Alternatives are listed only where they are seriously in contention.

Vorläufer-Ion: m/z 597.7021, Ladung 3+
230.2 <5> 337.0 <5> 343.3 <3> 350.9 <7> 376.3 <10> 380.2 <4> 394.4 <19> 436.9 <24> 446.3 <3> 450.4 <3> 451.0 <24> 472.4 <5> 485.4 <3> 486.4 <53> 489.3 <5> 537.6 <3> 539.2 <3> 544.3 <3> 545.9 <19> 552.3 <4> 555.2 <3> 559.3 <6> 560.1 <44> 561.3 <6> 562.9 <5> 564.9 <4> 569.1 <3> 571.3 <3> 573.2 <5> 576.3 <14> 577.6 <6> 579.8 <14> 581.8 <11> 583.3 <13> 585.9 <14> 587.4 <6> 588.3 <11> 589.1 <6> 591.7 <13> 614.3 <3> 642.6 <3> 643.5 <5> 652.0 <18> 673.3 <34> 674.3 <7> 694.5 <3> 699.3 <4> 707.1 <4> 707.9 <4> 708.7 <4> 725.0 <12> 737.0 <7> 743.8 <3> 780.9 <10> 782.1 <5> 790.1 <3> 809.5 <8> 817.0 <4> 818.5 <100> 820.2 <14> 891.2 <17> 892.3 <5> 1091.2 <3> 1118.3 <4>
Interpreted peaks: 376.3 -> y4+, 489.3 -> y5+ +I, 576.3 -> y6+ +S, 673.3 -> y7+ +P, 820.2 -> y8+ +F, 891.2 -> y9+ +A, 446.3 -> y9++, 725.0 -> y12++ +K[+229.1629]SI, 343.3 -> b1+ +[+229.1629]-L, 394.4 -> b3++ +K[+229.1629]S, 451.0 -> b4++ +I, 486.4 -> b5++ +A, 560.1 -> b6++ +F, 652.0 -> b8++ +PS, 708.7 -> b9++ +I, 737.0 -> b10++ +G, 780.9 -> b11++ +S, 591.7 -> prec-H2O+++, 674.3 -> y7+ M+1, 892.3 -> y9+ M+1
Matches: {"[+229.1629]-LK[+229.1629]SIAFPSIGSGR": "near certain"}
Molecular formula: C76[13C]8H141N19[15N]2O21; Monoisotopic mass: 1790.0820 Da; Error: +1.4 ppm; Organism: Homo sapiens; Precursor neutral mass: 1790.084 Da

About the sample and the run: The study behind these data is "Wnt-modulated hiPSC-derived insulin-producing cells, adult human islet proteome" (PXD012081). Source species: Homo sapiens. Sample conditions: run type: fraction series; material: hiPSC-derived pancreatic endocrine cells and adult pancreatic islets (mixed in TMT pool); extract: basic pH reversed-phase peptide fraction. Digest: trypsin. Recorded with CID fragmentation (instrument: Orbitrap Fusion). Fragment masses are of low resolution, good to about 0.5 m/z.